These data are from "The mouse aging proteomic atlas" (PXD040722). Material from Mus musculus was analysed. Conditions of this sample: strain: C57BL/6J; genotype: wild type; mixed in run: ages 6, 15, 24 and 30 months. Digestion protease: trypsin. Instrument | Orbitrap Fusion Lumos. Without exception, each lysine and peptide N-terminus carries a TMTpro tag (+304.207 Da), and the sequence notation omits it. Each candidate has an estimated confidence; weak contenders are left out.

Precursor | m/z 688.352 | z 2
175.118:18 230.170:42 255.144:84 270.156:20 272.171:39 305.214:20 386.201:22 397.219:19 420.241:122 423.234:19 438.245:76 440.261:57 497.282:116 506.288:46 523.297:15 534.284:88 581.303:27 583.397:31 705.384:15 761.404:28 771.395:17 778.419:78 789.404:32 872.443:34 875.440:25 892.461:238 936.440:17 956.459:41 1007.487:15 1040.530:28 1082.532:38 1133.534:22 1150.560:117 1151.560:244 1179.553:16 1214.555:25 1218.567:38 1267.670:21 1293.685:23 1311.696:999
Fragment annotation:
175.118: y1 +R
272.171: y2 +P
440.261: y4 +PA
956.459: y9
420.241: b1 +D
534.284: b2 +N
789.404: b5 +PGT
936.440: b6 +M(ox)
255.144: y2-NH3
423.234: y4-NH3
523.297: y5-CH4SO
778.419: y8-CH4SO
892.461: y9-CH4SO
771.395: b5-H2O
872.443: b6-CH4SO
1040.530: b8-CH4SO
506.288: a2
761.404: a5
305.214: tag ion
Interpretation: DNPGTM(ox)PAPR
Match confidence: 99%
Calculated mass: 1374.6886 Da; Species: Mus musculus; Neutral mass: 1374.689 Da; Order taken from the database: P3-T5, P7-A8